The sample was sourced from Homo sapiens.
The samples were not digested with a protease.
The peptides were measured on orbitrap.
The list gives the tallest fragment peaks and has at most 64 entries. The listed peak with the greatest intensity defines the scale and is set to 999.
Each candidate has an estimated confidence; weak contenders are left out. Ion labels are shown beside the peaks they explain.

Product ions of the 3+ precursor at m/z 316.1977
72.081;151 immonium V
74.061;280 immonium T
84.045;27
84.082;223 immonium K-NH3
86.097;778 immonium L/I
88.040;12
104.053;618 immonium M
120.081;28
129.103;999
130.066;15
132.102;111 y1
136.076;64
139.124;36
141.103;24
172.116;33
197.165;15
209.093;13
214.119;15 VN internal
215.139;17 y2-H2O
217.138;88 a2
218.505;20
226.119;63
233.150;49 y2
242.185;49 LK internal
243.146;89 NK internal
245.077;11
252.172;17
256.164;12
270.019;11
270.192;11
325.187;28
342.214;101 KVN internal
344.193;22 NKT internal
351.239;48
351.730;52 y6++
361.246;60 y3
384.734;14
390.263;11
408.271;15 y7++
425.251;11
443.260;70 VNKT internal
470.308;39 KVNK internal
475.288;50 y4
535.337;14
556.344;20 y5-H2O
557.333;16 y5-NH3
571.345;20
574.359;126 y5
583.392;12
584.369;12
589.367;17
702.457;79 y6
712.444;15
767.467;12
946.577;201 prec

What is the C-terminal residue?
Leucine or isoleucine (L/I).

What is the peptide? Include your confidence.
MLKVNKTL (99%)

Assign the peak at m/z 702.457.
What appears at m/z 702.457 is y6, namely the last 6 residues (KVNKTL), charge 1+.

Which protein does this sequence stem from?
Tropomodulin-2 (TMOD2, Q9NZR1), residues 249 to 256; the same sequence is also encoded elsewhere (other genes: 1).